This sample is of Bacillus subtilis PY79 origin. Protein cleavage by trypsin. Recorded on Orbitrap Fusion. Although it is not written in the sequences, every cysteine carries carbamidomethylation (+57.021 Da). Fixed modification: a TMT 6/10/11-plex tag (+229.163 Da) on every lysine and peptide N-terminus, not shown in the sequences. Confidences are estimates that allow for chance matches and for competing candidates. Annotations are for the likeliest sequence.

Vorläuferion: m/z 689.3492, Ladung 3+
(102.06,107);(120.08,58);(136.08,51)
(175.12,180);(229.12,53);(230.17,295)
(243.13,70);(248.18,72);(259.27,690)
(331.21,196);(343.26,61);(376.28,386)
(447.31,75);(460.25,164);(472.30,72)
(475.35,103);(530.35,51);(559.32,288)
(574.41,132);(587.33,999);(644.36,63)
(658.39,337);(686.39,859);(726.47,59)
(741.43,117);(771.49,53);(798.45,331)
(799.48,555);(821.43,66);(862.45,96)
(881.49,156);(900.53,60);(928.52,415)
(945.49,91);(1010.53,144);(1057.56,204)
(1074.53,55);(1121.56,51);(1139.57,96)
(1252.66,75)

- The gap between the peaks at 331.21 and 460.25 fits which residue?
  Gap of 129.04 observed, consistent with residue mass 129.04 for glutamate (E).

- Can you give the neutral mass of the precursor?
  Neutral mass: 2065.026 Da; formula: (m/z − 1.00728) × 3.

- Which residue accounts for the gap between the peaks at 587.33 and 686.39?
  The step is 99.06; valine (V) has residue mass 99.07 and matches it.

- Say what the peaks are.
  y1 +R (175.12); y3 +GV (331.21); y4 +E (460.25); y5 +V (559.32); y6 +V (658.39); y8 +GM[+15.9949] (862.45); b1 +L (343.26); b2 +E (472.30); b3 +D (587.33); b4 +V (686.39); b5 +L (799.48); b6 +E (928.52); b7 +E (1057.56); y7-CH4SO (741.43); y8-CH4SO (798.45); y9-CH4SO (945.49); y10-CH4SO (1074.53); a5 (771.49); a6 (900.53); int(VE) (229.12); int(LE) (243.13); immonium E (102.06); tag ion (230.17)

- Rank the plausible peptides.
  LEDVLEEM[+15.9949]GM[+15.9949]VVEGVR
Probability correct: 0.99

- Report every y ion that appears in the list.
  y1, y3, y4, y5, y6 and y8.

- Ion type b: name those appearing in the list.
  b1, b2, b3, b4, b5, b6 and b7.

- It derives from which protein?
  Glycerol-3-phosphate dehydrogenase [NAD(P)+] (gpsA, P46919), residues 270 to 285.

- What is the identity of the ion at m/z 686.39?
  m/z 686.39: b4, the first 4 residues (LEDV), charge 1+.